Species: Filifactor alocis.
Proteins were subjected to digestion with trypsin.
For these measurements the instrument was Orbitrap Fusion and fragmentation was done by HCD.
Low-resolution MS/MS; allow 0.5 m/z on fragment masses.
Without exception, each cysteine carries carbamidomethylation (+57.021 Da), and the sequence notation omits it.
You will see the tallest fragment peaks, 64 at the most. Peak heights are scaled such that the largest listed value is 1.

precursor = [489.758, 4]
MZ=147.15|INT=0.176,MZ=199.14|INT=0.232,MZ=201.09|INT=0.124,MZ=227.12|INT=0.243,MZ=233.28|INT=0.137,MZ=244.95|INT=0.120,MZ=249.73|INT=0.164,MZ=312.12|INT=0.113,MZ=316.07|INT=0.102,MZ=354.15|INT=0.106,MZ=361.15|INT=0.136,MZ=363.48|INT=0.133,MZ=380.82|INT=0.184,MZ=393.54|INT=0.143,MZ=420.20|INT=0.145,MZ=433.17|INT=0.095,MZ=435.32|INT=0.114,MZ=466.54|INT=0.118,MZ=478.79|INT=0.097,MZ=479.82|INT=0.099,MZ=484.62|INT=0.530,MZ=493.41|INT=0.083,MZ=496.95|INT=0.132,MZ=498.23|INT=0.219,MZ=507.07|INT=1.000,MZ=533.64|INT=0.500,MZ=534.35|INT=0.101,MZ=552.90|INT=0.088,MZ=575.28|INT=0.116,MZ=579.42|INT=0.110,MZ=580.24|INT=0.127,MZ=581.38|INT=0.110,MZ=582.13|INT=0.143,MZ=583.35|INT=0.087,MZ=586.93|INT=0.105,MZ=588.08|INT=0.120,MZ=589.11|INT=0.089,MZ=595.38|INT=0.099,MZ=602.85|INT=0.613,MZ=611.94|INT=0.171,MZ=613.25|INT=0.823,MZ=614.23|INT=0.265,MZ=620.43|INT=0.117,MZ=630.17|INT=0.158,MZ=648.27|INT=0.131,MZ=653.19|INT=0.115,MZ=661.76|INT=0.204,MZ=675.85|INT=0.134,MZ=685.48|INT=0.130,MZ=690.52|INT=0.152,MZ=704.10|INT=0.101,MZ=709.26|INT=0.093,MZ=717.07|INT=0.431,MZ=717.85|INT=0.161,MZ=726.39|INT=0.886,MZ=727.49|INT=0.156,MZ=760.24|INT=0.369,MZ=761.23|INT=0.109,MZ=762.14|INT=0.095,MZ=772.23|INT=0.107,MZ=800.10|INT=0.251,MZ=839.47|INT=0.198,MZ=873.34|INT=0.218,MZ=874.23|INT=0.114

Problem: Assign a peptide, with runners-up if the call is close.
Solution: EDLFERTPEILDHTIK
P(correct): 99%

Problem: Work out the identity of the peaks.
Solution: y1 147.15, b2-H2O 227.12, b2 244.95, y3 361.15, y8++ or y12+++ 484.62, y4 498.23, y9++ or y13+++ 533.64, y5 613.25, y5 13C 614.23, y11++ 661.76, y6 726.39, y6 13C 727.49, y13++ 800.10, y7 839.47, b7-H2O 873.34, b7-H2O 13C 874.23

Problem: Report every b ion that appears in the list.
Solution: b2.

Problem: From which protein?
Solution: Peptidase, M20/M25/M40 family (HMPREF0389_01356, D6GTB8), residues 527 to 542.